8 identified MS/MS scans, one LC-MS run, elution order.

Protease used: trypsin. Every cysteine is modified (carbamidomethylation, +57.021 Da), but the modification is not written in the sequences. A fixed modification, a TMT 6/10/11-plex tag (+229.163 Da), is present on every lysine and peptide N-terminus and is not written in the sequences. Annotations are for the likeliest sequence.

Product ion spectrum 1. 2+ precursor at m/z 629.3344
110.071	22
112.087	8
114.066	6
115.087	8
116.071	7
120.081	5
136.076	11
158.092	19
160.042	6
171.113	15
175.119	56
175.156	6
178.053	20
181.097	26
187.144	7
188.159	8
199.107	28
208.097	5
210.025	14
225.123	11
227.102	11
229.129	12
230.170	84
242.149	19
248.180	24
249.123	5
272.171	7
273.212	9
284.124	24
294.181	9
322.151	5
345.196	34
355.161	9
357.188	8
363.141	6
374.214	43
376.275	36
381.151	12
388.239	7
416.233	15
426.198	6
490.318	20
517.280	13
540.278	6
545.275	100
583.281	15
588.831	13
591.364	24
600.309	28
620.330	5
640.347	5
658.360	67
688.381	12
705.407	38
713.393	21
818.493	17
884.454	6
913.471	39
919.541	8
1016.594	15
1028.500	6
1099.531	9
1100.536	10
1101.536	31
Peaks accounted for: 175.119 -> y1 +R, 374.214 -> y4 +GAA, 600.309 -> y6 +PE, 713.393 -> y7 +I, 913.471 -> y9 +AE, 345.196 -> b1 +D, 416.233 -> b2 +A, 545.275 -> b3 +E, 658.360 -> b4 +I, 884.454 -> b6 +PE, 158.092 -> y1-NH3, 229.129 -> y2-NH3, 357.188 -> y4-NH3, 583.281 -> y6-NH3, 640.347 -> b4-H2O, 388.239 -> a2, 517.280 -> a3, 620.330 -> precursor-H2O++, 199.107 -> PE-CO internal, 227.102 -> PE internal, 284.124 -> PEG internal, 355.161 -> PEGA internal, 426.198 -> PEGAA internal, 112.087 -> imm R-NH3, 230.170 -> tag ion
Proposed sequence: DAEIPEGAAR
Probability correct: 0.99
Next best: nothing close
Precursor error: -1.7 ppm
Backbone bonds with an ion: 6 of 9
Taxon: Homo sapiens

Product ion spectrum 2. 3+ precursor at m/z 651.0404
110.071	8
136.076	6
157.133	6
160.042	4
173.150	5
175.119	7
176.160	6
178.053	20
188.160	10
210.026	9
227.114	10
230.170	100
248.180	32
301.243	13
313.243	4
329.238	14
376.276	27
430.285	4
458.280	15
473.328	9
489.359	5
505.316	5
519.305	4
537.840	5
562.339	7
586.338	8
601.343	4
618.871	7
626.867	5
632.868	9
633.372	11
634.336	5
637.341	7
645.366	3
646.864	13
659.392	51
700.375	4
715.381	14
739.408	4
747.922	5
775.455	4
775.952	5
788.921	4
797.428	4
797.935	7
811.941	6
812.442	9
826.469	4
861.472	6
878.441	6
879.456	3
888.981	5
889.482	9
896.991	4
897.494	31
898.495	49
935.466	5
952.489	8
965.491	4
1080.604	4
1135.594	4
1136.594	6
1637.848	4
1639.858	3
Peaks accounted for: 376.276 -> y1 +K, 505.316 -> y2 +E, 562.339 -> y3 +G, 659.392 -> y4 +P, 618.871 -> y7++ +YGK, 811.941 -> y10++ +EQE, 329.238 -> b1 +V, 458.280 -> b2 +E, 586.338 -> b3 +Q, 715.381 -> b4 +E, 878.441 -> b5 +Y, 935.466 -> b6 +G, 646.864 -> b7++ +K, 301.243 -> a1, 430.285 -> a2, 645.366 -> precursor-NH3+++, 136.076 -> imm Y, 230.170 -> tag ion, 812.442 -> y10++ iso1
Proposed sequence: VEQEYGKPGEK
Probability correct: 0.99
Next best: nothing close
Precursor error: -1.9 ppm
Backbone bonds with an ion: 10 of 10

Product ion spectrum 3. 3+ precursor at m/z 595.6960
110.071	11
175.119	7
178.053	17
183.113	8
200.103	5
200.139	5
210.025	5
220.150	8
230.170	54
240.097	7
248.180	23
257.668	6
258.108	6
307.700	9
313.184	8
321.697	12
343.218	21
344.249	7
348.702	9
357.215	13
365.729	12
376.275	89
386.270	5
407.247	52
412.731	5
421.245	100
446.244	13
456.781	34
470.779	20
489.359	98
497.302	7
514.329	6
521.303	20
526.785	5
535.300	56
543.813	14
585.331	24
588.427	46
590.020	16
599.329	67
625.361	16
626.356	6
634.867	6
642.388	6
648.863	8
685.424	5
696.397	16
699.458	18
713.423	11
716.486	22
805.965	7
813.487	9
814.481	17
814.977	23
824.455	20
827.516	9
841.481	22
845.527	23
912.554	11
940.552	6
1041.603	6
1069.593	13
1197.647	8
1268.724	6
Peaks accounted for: 376.275 -> y1 +K, 489.359 -> y2 +L, 588.427 -> y3 +V, 716.486 -> y4 +Q, 845.527 -> y5 +E, 386.270 -> b1 +R, 514.329 -> b2 +Q, 257.668 -> b2++, 642.388 -> b3 +Q, 321.697 -> b3++, 713.423 -> b4 +A, 357.215 -> b4++, 841.481 -> b5 +Q, 421.245 -> b5++, 940.552 -> b6 +V, 470.779 -> b6++, 1069.593 -> b7 +E, 535.300 -> b7++, 1197.647 -> b8 +Q, 599.329 -> b8++, 648.863 -> b9++ +V, 699.458 -> y4-NH3, 827.516 -> y5-H2O, 497.302 -> b2-NH3, 625.361 -> b3-NH3, 313.184 -> b3-NH3++, 696.397 -> b4-NH3, 348.702 -> b4-NH3++, 824.455 -> b5-NH3, 412.731 -> b5-NH3++, 526.785 -> b7-NH3++, 685.424 -> a4, 813.487 -> a5, 912.554 -> a6, 1041.603 -> a7, 590.020 -> precursor-NH3+++, 200.103 -> QA internal, 240.097 -> EQ-H2O internal, 258.108 -> EQ internal, 230.170 -> tag ion
Proposed sequence: RQQAQVEQVLK
Probability correct: 0.99
Next best: nothing close
Precursor error: -0.7 ppm
Backbone bonds with an ion: 10 of 10

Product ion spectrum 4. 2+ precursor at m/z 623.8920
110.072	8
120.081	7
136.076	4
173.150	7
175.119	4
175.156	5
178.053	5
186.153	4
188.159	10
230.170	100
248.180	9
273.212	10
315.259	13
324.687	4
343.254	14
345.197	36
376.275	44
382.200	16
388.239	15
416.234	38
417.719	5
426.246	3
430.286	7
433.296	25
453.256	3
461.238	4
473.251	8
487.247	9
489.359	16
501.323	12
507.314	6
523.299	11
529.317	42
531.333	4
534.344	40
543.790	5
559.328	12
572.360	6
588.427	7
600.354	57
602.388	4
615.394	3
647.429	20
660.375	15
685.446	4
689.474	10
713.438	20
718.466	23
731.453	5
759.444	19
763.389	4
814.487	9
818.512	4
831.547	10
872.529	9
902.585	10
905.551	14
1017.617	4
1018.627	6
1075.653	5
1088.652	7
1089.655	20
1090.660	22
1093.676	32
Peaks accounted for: 376.275 -> y1 +K, 433.296 -> y2 +G, 534.344 -> y3 +T, 647.429 -> y4 +I, 718.466 -> y5 +A, 831.547 -> y6 +L, 902.585 -> y7 +A, 345.197 -> b1 +D, 416.234 -> b2 +A, 529.317 -> b3 +L, 600.354 -> b4 +A, 713.438 -> b5 +I, 814.487 -> b6 +T, 388.239 -> a2, 501.323 -> a3, 572.360 -> a4, 685.446 -> a5, 230.170 -> tag ion
Proposed sequence: DALAITGK
Probability correct: 0.99
Next best: nothing close
Precursor error: -0.3 ppm
Backbone bonds with an ion: 7 of 7

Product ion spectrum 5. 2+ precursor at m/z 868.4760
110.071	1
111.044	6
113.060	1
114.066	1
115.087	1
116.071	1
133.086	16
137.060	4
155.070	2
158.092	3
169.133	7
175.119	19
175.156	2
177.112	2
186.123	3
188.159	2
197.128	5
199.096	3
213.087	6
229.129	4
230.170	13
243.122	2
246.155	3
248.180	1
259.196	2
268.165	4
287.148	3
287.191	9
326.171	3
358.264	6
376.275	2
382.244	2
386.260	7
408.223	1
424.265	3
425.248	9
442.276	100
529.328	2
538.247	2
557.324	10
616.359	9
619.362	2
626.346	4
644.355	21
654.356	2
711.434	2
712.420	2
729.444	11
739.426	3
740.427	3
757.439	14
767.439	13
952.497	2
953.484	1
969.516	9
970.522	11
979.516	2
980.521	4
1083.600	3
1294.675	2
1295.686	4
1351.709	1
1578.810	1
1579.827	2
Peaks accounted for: 175.119 -> y1 +R, 246.155 -> y2 +A, 442.276 -> y4 +PV, 654.356 -> y6 +PD, 767.439 -> y7 +I, 979.516 -> y9 +PD, 287.191 -> b1 +G, 386.260 -> b2 +V, 557.324 -> b4 +GN, 644.355 -> b5 +S, 757.439 -> b6 +I, 969.516 -> b8 +PD, 1294.675 -> b11 +IPD, 158.092 -> y1-NH3, 229.129 -> y2-NH3, 424.265 -> y4-H2O, 425.248 -> y4-NH3, 626.346 -> b5-H2O, 739.426 -> b6-H2O, 952.497 -> b8-NH3, 259.196 -> a1, 358.264 -> a2, 529.328 -> a4, 616.359 -> a5, 729.444 -> a6, 169.133 -> PV-CO internal, 197.128 -> PV internal, 213.087 -> PD internal, 268.165 -> PVA internal, 326.171 -> IPD internal, 538.247 -> PDIPD internal, 230.170 -> tag ion, 970.522 -> b8 iso1
Proposed sequence: GVGNSIPDIPDPVAR
Probability correct: 0.90
Next best: nothing close
Precursor error: -5.3 ppm
Backbone bonds with an ion: 10 of 14

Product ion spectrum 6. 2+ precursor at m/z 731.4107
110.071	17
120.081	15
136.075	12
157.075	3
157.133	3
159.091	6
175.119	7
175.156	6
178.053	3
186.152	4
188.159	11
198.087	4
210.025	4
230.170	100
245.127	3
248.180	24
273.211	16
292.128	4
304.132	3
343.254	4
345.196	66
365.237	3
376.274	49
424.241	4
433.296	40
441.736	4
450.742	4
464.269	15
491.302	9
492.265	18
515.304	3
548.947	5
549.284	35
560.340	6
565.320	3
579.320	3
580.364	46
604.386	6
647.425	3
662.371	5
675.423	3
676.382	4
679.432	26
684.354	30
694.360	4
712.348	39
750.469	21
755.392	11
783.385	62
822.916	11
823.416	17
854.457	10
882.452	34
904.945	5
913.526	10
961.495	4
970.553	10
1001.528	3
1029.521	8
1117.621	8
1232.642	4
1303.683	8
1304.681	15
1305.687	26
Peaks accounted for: 376.274 -> y1 +K, 433.296 -> y2 +G, 580.364 -> y3 +F, 679.432 -> y4 +V, 750.469 -> y5 +A, 913.526 -> y6 +Y, 970.553 -> y7 +G, 1117.621 -> y8 +F, 345.196 -> b1 +D, 492.265 -> b2 +F, 549.284 -> b3 +G, 712.348 -> b4 +Y, 783.385 -> b5 +A, 882.452 -> b6 +V, 1029.521 -> b7 +F, 464.269 -> a2, 684.354 -> a4, 755.392 -> a5, 854.457 -> a6, 1001.528 -> a7, 292.128 -> GYA internal, 120.081 -> imm F, 136.075 -> imm Y, 230.170 -> tag ion
Proposed sequence: DFGYAVFGK
Probability correct: 0.99
Next best: nothing close
Precursor error: -0.1 ppm
Backbone bonds with an ion: 8 of 8

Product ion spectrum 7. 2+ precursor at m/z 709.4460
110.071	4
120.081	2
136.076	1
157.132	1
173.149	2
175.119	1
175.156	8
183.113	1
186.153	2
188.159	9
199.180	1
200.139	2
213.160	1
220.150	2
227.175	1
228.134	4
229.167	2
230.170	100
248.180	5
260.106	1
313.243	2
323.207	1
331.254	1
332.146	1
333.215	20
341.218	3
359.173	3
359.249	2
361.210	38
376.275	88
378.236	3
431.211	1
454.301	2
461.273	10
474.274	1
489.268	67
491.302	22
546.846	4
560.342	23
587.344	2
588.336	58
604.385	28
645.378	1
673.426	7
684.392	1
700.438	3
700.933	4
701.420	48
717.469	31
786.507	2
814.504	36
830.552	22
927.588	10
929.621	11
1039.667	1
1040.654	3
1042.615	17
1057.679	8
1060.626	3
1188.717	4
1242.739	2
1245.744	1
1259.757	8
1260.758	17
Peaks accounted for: 376.275 -> y1 +K, 491.302 -> y2 +D, 604.385 -> y3 +L, 717.469 -> y4 +L, 830.552 -> y5 +I, 929.621 -> y6 +V, 1057.679 -> y7 +Q, 361.210 -> b1 +M, 489.268 -> b2 +Q, 588.336 -> b3 +V, 701.420 -> b4 +I, 814.504 -> b5 +L, 927.588 -> b6 +L, 1042.615 -> b7 +D, 359.249 -> y1-NH3, 474.274 -> y2-NH3, 1039.667 -> y7-H2O, 1040.654 -> y7-NH3, 684.392 -> b4-NH3, 333.215 -> a1, 461.273 -> a2, 560.342 -> a3, 673.426 -> a4, 786.507 -> a5, 700.438 -> precursor-H2O++, 700.933 -> precursor-NH3++, 199.180 -> IL-CO internal, 200.139 -> QV-CO internal, 213.160 -> VI internal, 227.175 -> IL internal, 228.134 -> QV internal, 341.218 -> QVI internal, 454.301 -> QVIL internal, 230.170 -> tag ion
Proposed sequence: MQVILLDK
Probability correct: 0.99
Next best: nothing close
Precursor error: -0.4 ppm
Backbone bonds with an ion: 7 of 7

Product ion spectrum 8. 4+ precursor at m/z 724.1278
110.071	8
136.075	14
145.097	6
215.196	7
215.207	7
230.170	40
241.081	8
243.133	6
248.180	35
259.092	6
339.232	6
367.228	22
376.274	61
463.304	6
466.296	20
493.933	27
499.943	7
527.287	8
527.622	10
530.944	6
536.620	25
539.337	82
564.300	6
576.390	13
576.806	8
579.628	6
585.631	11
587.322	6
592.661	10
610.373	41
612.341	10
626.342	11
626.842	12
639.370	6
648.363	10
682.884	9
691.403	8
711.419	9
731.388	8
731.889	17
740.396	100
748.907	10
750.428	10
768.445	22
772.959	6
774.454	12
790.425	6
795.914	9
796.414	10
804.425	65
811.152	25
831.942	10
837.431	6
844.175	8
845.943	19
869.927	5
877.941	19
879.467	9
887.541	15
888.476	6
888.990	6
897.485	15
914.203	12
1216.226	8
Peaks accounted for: 376.274 -> y1 +K, 539.337 -> y2 +Y, 610.373 -> y3 +A, 711.419 -> y4 +T, 768.445 -> y5 +G, 897.485 -> y6 +E, 648.363 -> b3 +RFD, 576.806 -> b7++, 626.342 -> b8++ +V, 682.884 -> b9++ +I, 740.396 -> b10++ +D, 493.933 -> b10+++, 804.425 -> b11++ +Q, 536.620 -> b11+++, 877.941 -> b12++ +M[Oxidation], 585.631 -> b12+++, 750.428 -> y5-H2O, 879.467 -> y6-H2O, 731.388 -> b10-H2O++, 731.889 -> b10-NH3++, 795.914 -> b11-NH3++, 241.081 -> EE-H2O internal, 243.133 -> LE internal, 259.092 -> EE internal, 136.075 -> imm Y, 230.170 -> tag ion, 626.842 -> b8++ iso1, 796.414 -> b11-NH3++ iso1
Proposed sequence: RFDRYNAVIDQM[Oxidation]LEEGTAYK
Probability correct: 0.99
Next best: nothing close
Precursor error: -0.9 ppm
Backbone bonds with an ion: 13 of 19